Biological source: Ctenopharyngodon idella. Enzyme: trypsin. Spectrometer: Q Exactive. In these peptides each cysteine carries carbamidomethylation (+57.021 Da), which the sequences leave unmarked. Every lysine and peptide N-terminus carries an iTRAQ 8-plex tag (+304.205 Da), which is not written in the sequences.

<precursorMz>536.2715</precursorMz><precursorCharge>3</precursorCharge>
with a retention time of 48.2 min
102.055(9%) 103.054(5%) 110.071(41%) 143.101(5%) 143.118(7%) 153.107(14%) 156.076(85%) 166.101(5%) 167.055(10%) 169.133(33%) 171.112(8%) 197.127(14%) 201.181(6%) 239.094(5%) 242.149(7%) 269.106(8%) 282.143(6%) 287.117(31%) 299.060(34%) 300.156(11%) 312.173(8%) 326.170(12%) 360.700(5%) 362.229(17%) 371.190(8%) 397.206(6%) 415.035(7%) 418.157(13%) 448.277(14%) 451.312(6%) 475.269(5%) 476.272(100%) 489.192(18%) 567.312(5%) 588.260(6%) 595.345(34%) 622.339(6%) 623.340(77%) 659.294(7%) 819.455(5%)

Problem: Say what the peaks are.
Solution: 156.076 (y1) | 287.117 (y2) | 418.157 (y3) | 489.192 (y4) | 588.260 (y5) | 659.294 (y6) | 362.229 (b1) | 476.272 (b2) | 623.340 (b3) | 819.455 (b5) | 269.106 (y2-H2O) | 448.277 (a2) | 595.345 (a3) | 143.118 (internal-AV-CO) | 169.133 (internal-PV-CO) | 171.112 (internal-AV) | 197.127 (internal-PV) | 242.149 (internal-AVA) | 326.170 (internal-PVE) | 371.190 (internal-EAVA) | 397.206 (internal-PVEA) | 567.312 (internal-PVEAVA) | 102.055 (imm E) | 110.071 (imm H)

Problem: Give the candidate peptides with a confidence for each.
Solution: GNFPVEAVAMMH (high, 99%)

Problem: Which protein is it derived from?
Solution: Pyruvate kinase (S4TBE7), residues 375 to 386; the same sequence is also encoded elsewhere (other genes: 1).

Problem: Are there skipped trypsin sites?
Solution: Count: 0.